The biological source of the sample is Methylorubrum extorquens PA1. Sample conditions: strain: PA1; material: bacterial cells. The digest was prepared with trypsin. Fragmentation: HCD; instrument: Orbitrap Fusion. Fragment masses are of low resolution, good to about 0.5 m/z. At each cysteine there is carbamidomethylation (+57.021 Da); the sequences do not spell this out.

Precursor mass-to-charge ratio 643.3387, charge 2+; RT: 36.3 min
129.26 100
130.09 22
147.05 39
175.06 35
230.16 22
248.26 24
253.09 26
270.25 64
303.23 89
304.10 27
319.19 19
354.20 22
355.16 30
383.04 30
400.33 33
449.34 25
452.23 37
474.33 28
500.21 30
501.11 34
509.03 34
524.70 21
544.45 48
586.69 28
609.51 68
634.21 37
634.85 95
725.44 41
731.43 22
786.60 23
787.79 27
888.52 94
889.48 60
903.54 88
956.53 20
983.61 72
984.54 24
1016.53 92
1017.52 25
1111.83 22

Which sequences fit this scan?
LRIPEMNEQR - very high, 99%

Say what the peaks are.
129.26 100 ?
130.09 22 ?
147.05 39 ?
175.06 35 y1+
230.16 22 ?
248.26 24 ?
253.09 26 b2-NH3+
270.25 64 b2+
303.23 89 y2+
304.10 27 ?
319.19 19 ?
354.20 22 ?
355.16 30 a3+
383.04 30 b3+
400.33 33 ?
449.34 25 ?
452.23 37 y7++
474.33 28 ?
500.21 30 ?
501.11 34 ?
509.03 34 y8++
524.70 21 ?
544.45 48 ?
586.69 28 ?
609.51 68 b5+
634.21 37 precursor-H2O++
634.85 95 ?
725.44 41 ?
731.43 22 ?
786.60 23 ?
787.79 27 ?
888.52 94 ?
889.48 60 ?
903.54 88 y7+
956.53 20 ?
983.61 72 b8+
984.54 24 b8+ iso1
1016.53 92 y8+
1017.52 25 y8+ iso1
1111.83 22 b9+

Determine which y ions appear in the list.
y1, y2, y7 and y8.